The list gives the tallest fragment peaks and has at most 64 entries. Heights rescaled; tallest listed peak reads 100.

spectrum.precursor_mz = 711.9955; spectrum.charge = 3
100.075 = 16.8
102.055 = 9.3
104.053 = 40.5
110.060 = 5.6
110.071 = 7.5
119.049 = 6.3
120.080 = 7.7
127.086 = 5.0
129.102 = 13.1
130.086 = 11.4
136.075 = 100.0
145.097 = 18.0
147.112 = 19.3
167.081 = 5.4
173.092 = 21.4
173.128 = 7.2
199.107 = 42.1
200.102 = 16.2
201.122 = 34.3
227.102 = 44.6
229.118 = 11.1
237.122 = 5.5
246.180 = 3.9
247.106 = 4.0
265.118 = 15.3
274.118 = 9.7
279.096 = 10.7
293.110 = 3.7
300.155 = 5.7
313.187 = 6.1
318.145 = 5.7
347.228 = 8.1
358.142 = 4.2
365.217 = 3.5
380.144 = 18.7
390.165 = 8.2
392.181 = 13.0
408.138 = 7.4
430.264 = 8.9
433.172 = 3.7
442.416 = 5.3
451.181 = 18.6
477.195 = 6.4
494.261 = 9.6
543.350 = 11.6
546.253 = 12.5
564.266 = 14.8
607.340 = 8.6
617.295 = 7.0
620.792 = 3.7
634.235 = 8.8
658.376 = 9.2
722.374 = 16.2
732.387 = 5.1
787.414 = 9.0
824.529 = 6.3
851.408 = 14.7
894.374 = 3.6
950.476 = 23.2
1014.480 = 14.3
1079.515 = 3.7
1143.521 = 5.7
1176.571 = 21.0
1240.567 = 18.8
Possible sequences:
- ATYDLAQMPEYEDLM[+15.9949]TVK [very strong]
PTMs: oxidation on M15
Molecular formula: C93H144N20O33S2
Calculated mass: 2132.9646 Da
Matched intensity: 89%
Bond coverage: 13 of 17
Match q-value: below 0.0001
Neutral mass: 2132.965 Da
Peak annotations:
mz,ion
102.055,immonium E
104.053,immonium M
129.102,y1-H2O
130.086,y1-NH3
136.075,immonium Y
145.097,a2
147.112,y1
173.092,b2
173.128,int TV-CO
199.107,int PE-CO
200.102,int AQ
201.122,int TV
227.102,int PE
229.118,int DL
237.122,int TY-CO
246.180,y2
247.106,int TY-H2O
265.118,int TY
279.096,int YD
293.110,int EY
300.155,int DLA
313.187,int LAQ
318.145,b3-H2O
347.228,y3
358.142,int MPE
380.144,int TYD
390.165,int PEY
392.181,int YDL
408.138,int YED
430.264,y4-CH4SO
433.172,b4-H2O
451.181,b4
494.261,y4
543.350,y5-CH4SO
546.253,b5-H2O
564.266,b5
607.340,y5
617.295,b6-H2O
620.792,y10²⁺
634.235,int PEYED
658.376,y6-CH4SO
722.374,y6
787.414,y7-CH4SO
851.408,y7
950.476,y8-CH4SO
1014.480,y8
1079.515,y9-CH4SO
1143.521,y9
1176.571,y10-CH4SO
1240.567,y10

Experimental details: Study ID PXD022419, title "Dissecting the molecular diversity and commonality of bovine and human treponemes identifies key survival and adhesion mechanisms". Recorded for this sample: material: cell pellet. Peptides were generated by digestion with trypsin. Mass spectrometer: Q Exactive.